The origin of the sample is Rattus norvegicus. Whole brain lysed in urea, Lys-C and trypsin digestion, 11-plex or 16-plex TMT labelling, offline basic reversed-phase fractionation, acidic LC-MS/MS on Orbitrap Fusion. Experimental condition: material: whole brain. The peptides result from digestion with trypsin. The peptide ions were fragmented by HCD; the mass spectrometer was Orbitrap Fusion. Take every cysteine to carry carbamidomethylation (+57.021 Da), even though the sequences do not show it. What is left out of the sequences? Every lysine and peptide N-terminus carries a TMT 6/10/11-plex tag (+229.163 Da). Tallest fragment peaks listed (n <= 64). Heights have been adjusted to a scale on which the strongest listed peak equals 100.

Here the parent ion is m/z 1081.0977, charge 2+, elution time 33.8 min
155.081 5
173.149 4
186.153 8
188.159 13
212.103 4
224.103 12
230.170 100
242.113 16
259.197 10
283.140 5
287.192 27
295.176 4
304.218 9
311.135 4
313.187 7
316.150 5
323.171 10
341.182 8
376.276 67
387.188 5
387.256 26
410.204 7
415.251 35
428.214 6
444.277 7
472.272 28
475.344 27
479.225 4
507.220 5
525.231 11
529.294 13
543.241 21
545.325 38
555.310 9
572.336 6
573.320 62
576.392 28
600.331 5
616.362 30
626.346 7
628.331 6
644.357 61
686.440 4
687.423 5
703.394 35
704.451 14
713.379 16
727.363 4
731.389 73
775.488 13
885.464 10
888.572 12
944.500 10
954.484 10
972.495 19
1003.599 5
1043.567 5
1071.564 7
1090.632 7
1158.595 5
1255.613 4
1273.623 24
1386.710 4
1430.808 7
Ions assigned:
internal PG 155.081
internal SPG-H2O 224.103
whole tag 230.170
internal SPG 242.113
a1 259.197
b1 287.192
internal LAQ 313.187
internal SDL 316.150
internal PGSV 341.182
y1 376.276
internal SDLA 387.188
a2 387.256
b2 415.251
internal DLAQ 428.214
a3 444.277
b3 472.272
y2 475.344
internal PGSVSD 543.241
a4 545.325
b4-H2O 555.310
b4 573.320
y3 576.392
a5 616.362
b5-H2O 626.346
b5 644.357
y4-H2O 686.440
y4-NH3 687.423
a6 703.394
y4 704.451
b6-H2O 713.379
b6 731.389
y5 775.488
b8 885.464
y6 888.572
a9 944.500
b9-H2O 954.484
b9 972.495
y7 1003.599
a10 1043.567
b10 1071.564
y8 1090.632
b11 1158.595
b12-H2O 1255.613
b12 1273.623
b13 1386.710
y12 1430.808
Putative peptide: GQGTASPGSVSDLAQTVK (99%)
Modified residues: only the fixed ones
Monoisotopic mass: 2160.1792 Da
Error: +0.8 ppm
Organism: Rattus norvegicus